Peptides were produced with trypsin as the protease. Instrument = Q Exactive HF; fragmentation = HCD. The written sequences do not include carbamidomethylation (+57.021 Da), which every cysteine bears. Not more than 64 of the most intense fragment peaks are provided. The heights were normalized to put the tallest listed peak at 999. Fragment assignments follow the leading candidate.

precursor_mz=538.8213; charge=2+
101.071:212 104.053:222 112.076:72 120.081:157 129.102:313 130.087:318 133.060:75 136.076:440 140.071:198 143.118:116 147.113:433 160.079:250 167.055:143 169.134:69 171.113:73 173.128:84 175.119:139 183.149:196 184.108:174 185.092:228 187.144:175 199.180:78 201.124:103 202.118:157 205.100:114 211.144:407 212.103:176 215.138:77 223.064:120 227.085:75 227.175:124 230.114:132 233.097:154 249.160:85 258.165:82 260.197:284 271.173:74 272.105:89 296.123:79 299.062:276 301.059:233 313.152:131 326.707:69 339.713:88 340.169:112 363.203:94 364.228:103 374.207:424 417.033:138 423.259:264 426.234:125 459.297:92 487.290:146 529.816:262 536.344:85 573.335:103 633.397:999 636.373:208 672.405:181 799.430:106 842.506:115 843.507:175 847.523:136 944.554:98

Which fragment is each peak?
ion	m/z
y(1)	147.113
y(2)	260.197
y(3)	423.259
y(4)	536.344
y(5)	633.397
y(7)	847.523
b(2)	230.114
y(1)-H2O	129.102
y(1)-NH3	130.087
b(2)-H2O	212.103
b(3)-H2O	313.152
b(4)-H2O	426.234
b(6)-H2O	636.373
b(7)-H2O	799.430
a(1)	101.071
a(2)	202.118
parent-H2O^2+	529.816
PLY internal	374.207
IPLY internal	487.290
imm. Y	136.076

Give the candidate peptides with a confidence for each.
1. QTTIPLYLK: 0.99